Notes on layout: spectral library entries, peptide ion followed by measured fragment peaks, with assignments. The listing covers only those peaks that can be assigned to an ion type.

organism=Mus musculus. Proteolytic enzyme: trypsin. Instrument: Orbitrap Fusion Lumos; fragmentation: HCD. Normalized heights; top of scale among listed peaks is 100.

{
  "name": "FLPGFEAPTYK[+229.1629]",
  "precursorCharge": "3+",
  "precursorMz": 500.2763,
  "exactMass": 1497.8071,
  "mz": [120.081, 136.076, 155.082, 171.113, 173.092, 177.102, 181.097, 199.108, 201.087, 205.097, 230.170, 233.165, 249.123, 261.160, 270.173, 277.119, 302.150, 334.140, 348.156, 360.219, 369.224, 376.276, 405.177, 431.193, 502.230, 539.339, 622.376, 640.387, 719.429, 737.439, 790.466, 808.476, 919.508, 937.518, 1141.607],
  "ab": [100, 22, 39, 9, 2, 22, 5, 5, 4, 14, 20, 51, 4, 6, 2, 11, 35, 10, 10, 2, 6, 86, 5, 35, 26, 96, 12, 57, 28, 71, 4, 14, 4, 4, 2],
  "label": ["immonium F", "immonium Y", "int. PG", "int. PT-CO", "int. EA-CO", "int. GF-CO", "int. PT-H2O", "int. PT", "int. EA", "int. GF", "tag ion", "a2", "int. FE-CO", "b2", "y2++", "int. FE", "int. PGF", "int. GFE", "int. FEA", "y4-H2O++", "y4++", "y1", "int. GFEA", "int. PGFE", "int. PGFEA", "y2", "y3-H2O", "y3", "y4-H2O", "y4", "y5-H2O", "y5", "y6-H2O", "y6", "y8"]
}
Est. probability: 99%

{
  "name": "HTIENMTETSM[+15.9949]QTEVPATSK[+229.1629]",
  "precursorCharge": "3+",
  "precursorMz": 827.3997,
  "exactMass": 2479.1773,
  "mz": [141.102, 169.097, 203.103, 211.119, 212.103, 213.087, 221.103, 230.114, 230.170, 231.097, 235.075, 239.114, 270.145, 276.101, 357.721, 363.134, 366.727, 376.276, 463.308, 481.241, 563.747, 564.356, 595.284, 617.383, 635.393, 708.315, 714.434, 726.324, 732.445, 809.361, 831.514, 928.422, 938.403, 956.414, 960.555, 1039.450, 1057.462, 1061.602, 1126.484, 1144.492, 1145.496, 1227.533, 1273.518, 1274.523, 1291.528],
  "ab": [5, 5, 2, 2, 3, 3, 2, 2, 10, 3, 3, 10, 2, 3, 4, 2, 3, 10, 13, 4, 2, 25, 6, 2, 16, 3, 4, 8, 100, 6, 7, 2, 5, 8, 4, 5, 6, 2, 6, 3, 3, 2, 2, 2, 3],
  "label": ["int. PA-CO", "int. PA", "int. TE-CO", "a2", "int. QT-H2O", "int. TE-H2O", "b2-H2O", "int. QT", "tag ion", "int. TE", "int. SM[+15.9949]", "b2", "int. PAT", "int. M[+15.9949]Q", "y5-H2O++", "int. SM[+15.9949]Q", "y5++", "y1", "y2", "b4", "b10-H2O++", "y3", "b5", "y4-H2O", "y4", "b6-H2O", "y5-H2O", "b6", "y5", "b7-H2O", "y6", "a8", "b8-H2O", "b8", "y7", "b9-H2O", "b9", "y8", "b10-H2O", "b10", "b10 isotope", "b11-CH4SO", "b11-H2O", "b11-H2O isotope", "b11"]
}
Est. probability: 99%

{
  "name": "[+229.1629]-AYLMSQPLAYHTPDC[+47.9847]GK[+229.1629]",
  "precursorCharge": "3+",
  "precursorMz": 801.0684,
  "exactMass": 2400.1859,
  "mz": [136.076, 183.149, 211.144, 216.098, 230.170, 239.114, 273.135, 273.212, 282.181, 301.130, 301.207, 376.276, 402.177, 433.297, 464.271, 549.360, 577.355, 582.305, 584.291, 708.395, 752.894, 767.432, 777.417, 778.362, 795.427, 796.370, 803.418, 895.490, 900.450, 905.474, 909.458, 923.485, 1020.537, 1105.626, 1133.622, 1204.659, 1339.725, 1367.721],
  "ab": [6, 5, 4, 3, 17, 6, 2, 2, 5, 5, 7, 23, 3, 100, 11, 3, 24, 2, 6, 23, 2, 2, 6, 2, 16, 10, 5, 9, 3, 13, 4, 57, 2, 3, 12, 19, 3, 12],
  "label": ["immonium Y", "int. PL-CO", "int. PL", "int. SQ", "tag ion", "int. HT", "int. YH-CO", "a1", "int. PLA", "int. YH", "b1", "y1", "int. YHT", "y2", "b2", "a3", "b3", "int. PLAYH", "y3", "b4", "b11++", "a5", "b5-H2O", "y5-H2O", "b5", "y5", "b12++", "a6", "b14-H2O++", "b6-H2O", "b14++", "b6", "b7", "a8", "b8", "b9", "a10", "b10"]
}
Est. probability: 90%

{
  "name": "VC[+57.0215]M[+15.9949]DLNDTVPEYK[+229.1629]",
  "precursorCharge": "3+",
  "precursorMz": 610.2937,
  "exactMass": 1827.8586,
  "mz": [133.043, 136.076, 199.108, 227.103, 230.077, 230.170, 232.112, 260.106, 263.070, 308.073, 374.215, 376.154, 376.276, 383.221, 407.142, 423.100, 458.170, 522.169, 536.184, 539.339, 571.255, 607.258, 635.253, 650.371, 668.381, 749.296, 765.434, 864.322],
  "ab": [2, 4, 31, 25, 3, 26, 2, 14, 6, 8, 3, 5, 42, 18, 2, 22, 2, 25, 10, 94, 3, 8, 8, 7, 50, 5, 100, 2],
  "label": ["immonium C(cam)", "immonium Y", "int. PE-CO", "int. PE", "int. ND", "tag ion", "a2", "b2", "int. M[+15.9949]D", "int. C[+57.0215]M[+15.9949]", "y4-H2O++", "int. M[+15.9949]DL", "y1", "y4++", "b3", "int. C[+57.0215]M[+15.9949]D", "b4-CH4SO", "b4", "int. C[+57.0215]M[+15.9949]DL", "y2", "b5-CH4SO", "a5", "b5", "y3-H2O", "y3", "b6", "y4", "b7"]
}
Est. probability: 99%